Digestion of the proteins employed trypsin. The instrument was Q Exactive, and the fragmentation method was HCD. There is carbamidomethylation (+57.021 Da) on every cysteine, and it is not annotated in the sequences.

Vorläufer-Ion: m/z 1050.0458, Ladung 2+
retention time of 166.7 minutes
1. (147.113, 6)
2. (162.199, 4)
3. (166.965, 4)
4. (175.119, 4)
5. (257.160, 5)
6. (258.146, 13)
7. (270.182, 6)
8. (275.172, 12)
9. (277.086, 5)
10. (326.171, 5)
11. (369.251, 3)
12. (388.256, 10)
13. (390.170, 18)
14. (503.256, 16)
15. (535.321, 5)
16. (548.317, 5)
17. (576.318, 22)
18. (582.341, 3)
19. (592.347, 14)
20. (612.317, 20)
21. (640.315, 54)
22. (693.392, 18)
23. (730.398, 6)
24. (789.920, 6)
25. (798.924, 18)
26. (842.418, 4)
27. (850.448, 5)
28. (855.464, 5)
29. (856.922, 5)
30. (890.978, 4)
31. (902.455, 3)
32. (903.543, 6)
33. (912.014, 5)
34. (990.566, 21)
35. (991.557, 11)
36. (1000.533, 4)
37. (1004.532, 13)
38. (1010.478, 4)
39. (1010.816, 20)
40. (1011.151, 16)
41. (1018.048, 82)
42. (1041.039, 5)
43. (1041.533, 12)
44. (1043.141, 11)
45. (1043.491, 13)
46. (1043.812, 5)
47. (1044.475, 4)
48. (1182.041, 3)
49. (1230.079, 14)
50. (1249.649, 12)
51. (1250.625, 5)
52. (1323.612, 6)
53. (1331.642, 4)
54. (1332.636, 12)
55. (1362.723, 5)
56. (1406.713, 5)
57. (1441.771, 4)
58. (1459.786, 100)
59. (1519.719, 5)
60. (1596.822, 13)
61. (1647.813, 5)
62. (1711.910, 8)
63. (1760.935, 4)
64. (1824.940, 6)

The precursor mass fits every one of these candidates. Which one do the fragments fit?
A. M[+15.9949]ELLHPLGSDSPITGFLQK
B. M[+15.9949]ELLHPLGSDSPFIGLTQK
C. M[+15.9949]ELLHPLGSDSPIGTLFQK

Candidate A: M[+15.9949]ELLHPLGSDSPITGFLQK. Match counts for b and y ions: 23 for A, 18 for B and 21 for C.

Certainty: secure
Interpreted peaks: 147.113 -> y1+; 257.160 -> y2-H2O+; 258.146 -> y2-NH3+; 275.172 -> y2+; 277.086 -> b2+; 326.171 -> b3-CH4SO+; 388.256 -> y3+; 390.170 -> b3+; 503.256 -> b4+; 535.321 -> y4+; 576.318 -> b5-CH4SO+; 592.347 -> y5+; 612.317 -> a5+; 640.315 -> b5+; 693.392 -> y6+; 730.398 -> y14++; 789.920 -> y15-H2O++; 798.924 -> y15++; 850.448 -> b7+; 855.464 -> y16++; 903.543 -> y8+; 912.014 -> y17++; 990.566 -> y9+; 1018.048 -> prec-CH4SO++; 1041.039 -> prec-H2O++; 1041.533 -> prec-NH3++; 1249.649 -> y12+; 1362.723 -> y13+; 1406.713 -> b13+; 1441.771 -> y14-H2O+; 1459.786 -> y14+; 1596.822 -> y15+; 1760.935 -> b17-CH4SO+; 1824.940 -> b17+